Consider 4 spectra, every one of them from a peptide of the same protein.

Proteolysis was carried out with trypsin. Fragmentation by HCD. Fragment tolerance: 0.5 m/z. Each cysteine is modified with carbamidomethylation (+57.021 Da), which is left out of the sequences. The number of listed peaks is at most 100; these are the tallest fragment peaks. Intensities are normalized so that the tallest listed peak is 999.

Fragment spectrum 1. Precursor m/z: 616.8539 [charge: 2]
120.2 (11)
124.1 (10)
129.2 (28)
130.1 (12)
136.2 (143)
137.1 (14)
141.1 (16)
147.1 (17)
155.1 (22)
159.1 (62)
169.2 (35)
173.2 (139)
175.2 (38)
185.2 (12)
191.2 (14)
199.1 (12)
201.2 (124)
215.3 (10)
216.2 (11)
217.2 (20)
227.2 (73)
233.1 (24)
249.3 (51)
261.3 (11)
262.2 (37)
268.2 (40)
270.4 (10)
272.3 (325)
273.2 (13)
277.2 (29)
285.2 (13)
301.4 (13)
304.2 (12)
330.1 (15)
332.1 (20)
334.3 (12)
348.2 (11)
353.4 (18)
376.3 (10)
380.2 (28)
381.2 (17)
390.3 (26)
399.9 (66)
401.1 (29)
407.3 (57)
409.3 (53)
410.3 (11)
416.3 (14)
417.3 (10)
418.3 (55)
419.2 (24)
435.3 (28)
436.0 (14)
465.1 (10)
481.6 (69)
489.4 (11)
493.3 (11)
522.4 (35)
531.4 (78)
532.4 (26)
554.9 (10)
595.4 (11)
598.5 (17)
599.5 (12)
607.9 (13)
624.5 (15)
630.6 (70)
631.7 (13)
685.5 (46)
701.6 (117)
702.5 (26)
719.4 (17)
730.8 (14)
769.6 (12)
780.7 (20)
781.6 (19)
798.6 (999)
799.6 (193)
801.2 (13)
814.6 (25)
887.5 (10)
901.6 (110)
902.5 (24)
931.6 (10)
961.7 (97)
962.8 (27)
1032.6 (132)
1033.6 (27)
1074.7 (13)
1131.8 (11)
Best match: TGLYPAVISGVR - near certain, 99%
Annotation:
  136.2 imm Y
  159.1 b2
  175.2 y1
  272.3 b3
  399.9 y8²⁺
  407.3 a4
  418.3 y4
  435.3 b4
  481.6 y9²⁺
  531.4 y5
  532.4 b5
  630.6 y6
  631.7 y6 iso1
  685.5 b7-NH3
  701.6 y7
  702.5 b7
  798.6 y8
  799.6 y8 iso1
  961.7 y9
  962.8 y9 iso1

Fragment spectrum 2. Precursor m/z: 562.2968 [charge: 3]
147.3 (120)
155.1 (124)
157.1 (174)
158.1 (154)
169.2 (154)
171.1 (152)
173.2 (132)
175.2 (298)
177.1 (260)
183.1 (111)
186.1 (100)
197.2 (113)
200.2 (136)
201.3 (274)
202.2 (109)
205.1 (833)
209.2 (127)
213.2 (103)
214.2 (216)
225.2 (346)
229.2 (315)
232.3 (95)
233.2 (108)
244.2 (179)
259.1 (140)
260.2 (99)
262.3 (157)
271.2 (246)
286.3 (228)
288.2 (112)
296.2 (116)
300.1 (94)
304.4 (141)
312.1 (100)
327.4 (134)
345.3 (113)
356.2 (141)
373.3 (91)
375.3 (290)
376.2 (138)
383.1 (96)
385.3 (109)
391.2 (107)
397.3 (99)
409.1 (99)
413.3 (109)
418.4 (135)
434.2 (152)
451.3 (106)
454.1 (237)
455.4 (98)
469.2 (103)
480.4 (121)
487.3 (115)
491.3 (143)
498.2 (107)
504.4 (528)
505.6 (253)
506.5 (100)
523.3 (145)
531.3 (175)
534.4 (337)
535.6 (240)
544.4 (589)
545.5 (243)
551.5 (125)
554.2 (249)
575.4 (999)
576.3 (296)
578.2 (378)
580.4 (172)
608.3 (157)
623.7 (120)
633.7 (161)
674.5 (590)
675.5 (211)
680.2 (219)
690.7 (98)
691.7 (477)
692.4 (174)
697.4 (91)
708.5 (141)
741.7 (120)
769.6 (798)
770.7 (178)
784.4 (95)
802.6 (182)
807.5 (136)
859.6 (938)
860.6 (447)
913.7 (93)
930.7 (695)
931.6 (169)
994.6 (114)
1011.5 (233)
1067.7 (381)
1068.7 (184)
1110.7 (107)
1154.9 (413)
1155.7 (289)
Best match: FGVNLSHAGQVAELSR - near certain, 99%
Annotation:
  175.2 y1
  205.1 b2
  244.2 y2-H2O
  262.3 y2
  286.3 b3-H2O
  304.4 b3
  375.3 y3
  418.4 b4
  504.4 y4
  531.3 b5
  534.4 y10²⁺
  575.4 y5
  576.3 y5 iso1
  578.2 y11²⁺
  674.5 y6
  675.5 y6 iso1
  691.7 y13²⁺
  769.6 y15²⁺
  802.6 y7
  859.6 y8
  860.6 y8 iso1
  930.7 y9
  931.6 y9 iso1
  1067.7 y10
  1068.7 y10 iso1
  1110.7 b11
  1154.9 y11
  1155.7 y11 iso1

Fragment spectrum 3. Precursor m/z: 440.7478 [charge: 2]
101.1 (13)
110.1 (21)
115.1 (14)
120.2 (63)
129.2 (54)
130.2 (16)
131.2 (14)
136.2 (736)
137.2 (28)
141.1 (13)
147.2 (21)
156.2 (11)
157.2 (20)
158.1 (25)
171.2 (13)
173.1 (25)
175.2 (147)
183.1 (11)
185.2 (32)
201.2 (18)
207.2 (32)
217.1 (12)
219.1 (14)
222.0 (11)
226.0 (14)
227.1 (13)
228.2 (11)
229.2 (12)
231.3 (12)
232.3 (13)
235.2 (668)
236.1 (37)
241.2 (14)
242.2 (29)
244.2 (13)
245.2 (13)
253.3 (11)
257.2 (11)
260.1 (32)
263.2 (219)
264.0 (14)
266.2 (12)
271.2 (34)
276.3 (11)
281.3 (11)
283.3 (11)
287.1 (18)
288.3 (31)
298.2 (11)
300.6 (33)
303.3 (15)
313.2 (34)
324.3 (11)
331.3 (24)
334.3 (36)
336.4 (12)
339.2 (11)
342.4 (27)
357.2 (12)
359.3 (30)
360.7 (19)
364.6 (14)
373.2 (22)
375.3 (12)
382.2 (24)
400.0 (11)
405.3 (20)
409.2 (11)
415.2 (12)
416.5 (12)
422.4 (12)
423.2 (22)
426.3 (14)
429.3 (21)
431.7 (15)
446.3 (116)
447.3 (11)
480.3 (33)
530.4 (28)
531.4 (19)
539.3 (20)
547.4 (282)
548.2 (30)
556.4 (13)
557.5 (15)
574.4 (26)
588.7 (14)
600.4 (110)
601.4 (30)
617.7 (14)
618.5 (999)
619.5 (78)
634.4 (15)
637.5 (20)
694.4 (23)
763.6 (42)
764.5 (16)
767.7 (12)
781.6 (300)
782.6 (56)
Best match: VYATSALR - near certain, 99%
Annotation:
  136.2 imm Y
  157.2 y1-H2O
  158.1 y1-NH3
  175.2 y1
  235.2 a2
  263.2 b2
  271.2 y2-NH3
  288.3 y2
  334.3 b3
  342.4 y3-NH3
  359.3 y3
  429.3 y4-NH3
  446.3 y4
  447.3 y4 iso1
  530.4 y5-NH3
  547.4 y5
  548.2 y5 iso1
  600.4 y6-H2O
  618.5 y6
  619.5 y6 iso1
  781.6 y7
  782.6 y7 iso1

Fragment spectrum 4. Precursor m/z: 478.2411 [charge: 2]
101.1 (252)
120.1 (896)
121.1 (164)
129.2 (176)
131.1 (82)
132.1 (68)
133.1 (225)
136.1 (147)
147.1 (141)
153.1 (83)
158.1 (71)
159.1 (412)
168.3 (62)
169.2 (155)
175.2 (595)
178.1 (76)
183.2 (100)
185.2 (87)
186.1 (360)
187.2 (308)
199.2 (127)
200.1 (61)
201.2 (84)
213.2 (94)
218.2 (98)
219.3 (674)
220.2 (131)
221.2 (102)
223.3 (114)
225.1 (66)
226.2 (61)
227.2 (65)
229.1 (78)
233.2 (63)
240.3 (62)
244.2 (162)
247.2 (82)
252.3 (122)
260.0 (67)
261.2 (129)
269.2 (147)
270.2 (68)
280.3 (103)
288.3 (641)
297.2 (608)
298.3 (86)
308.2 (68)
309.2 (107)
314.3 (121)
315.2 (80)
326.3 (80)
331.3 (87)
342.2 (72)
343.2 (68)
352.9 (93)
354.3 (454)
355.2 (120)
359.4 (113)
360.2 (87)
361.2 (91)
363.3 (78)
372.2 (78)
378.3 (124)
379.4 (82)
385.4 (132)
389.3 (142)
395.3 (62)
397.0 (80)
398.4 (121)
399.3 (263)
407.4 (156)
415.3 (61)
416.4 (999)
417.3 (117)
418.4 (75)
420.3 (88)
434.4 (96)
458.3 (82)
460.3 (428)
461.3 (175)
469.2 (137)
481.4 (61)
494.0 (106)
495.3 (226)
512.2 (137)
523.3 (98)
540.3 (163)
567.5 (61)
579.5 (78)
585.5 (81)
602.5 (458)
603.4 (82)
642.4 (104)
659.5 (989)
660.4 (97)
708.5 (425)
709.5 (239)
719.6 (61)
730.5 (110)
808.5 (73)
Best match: (pyro)-QGQGWQLR - near certain, 99%
Annotation:
  158.1 y1-NH3
  159.1 imm W
  169.2 b2
  175.2 y1
  269.2 a3
  288.3 y2
  297.2 b3
  354.3 b4
  355.2 b4 iso1
  398.4 y3-H2O
  399.3 y3-NH3
  416.4 y3
  417.3 y3 iso1
  523.3 b5-NH3
  540.3 b5
  602.5 y4
  603.4 y4 iso1
  642.4 y5-NH3
  659.5 y5
  660.4 y5 iso1

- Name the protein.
  Exopolyphosphatase (DR_A0185, Q9RYW9).

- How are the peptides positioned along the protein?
  VYATSALR (79-86), TGLYPAVISGVR (102-113), FGVNLSHAGQVAELSR (334-349), QGQGWQLR (471-478).

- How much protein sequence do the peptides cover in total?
  44 of 515 residues (9%).